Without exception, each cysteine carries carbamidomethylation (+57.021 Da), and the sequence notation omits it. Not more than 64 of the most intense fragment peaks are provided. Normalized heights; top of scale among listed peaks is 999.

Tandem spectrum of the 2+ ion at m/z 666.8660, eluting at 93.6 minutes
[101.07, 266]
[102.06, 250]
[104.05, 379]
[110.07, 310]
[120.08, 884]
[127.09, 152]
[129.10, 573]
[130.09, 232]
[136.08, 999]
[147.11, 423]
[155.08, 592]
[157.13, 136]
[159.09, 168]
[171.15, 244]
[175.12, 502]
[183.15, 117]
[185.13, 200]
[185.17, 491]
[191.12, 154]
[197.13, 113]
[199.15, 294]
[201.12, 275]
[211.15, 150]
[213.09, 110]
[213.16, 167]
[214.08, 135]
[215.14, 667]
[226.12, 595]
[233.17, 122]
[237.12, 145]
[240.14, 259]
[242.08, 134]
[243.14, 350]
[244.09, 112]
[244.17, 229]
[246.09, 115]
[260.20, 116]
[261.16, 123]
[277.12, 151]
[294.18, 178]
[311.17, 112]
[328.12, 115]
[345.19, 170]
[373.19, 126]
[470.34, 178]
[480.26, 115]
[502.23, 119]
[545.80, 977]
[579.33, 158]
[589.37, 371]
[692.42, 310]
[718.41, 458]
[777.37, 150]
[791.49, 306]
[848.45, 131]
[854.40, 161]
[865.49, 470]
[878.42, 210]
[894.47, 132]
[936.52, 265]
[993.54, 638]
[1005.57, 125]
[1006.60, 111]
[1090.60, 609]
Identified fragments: {"102.06": "imm E", "120.08": "imm F", "175.12": "y1", "215.14": "a2", "226.12": "int. PGA", "243.14": "b2", "373.19": "int. PGAF", "502.23": "int. PGAFE", "545.80": "y10++", "589.37": "y5", "718.41": "y6", "865.49": "y7", "936.52": "y8", "993.54": "y9", "1090.60": "y10"}
Candidates, best first:
  LEPGAFETIVTR (prob. 0.99)
PTMs: none
Formula: C60H97N15O19
Theoretical neutral mass: 1331.7085 Da
Explained intensity: 40%
Bonds covered: 7 of 11
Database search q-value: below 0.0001
Organism: Candida albicans
Measured neutral mass: 1331.717 Da

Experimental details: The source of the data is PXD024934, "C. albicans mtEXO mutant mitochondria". The sample derives from Candida albicans. Sample conditions: material: isolated mitochondria; extract: FASP trypsin digest. Digestion of the proteins employed trypsin. Peptides were fragmented with HCD and the spectra were recorded on LTQ Orbitrap Elite.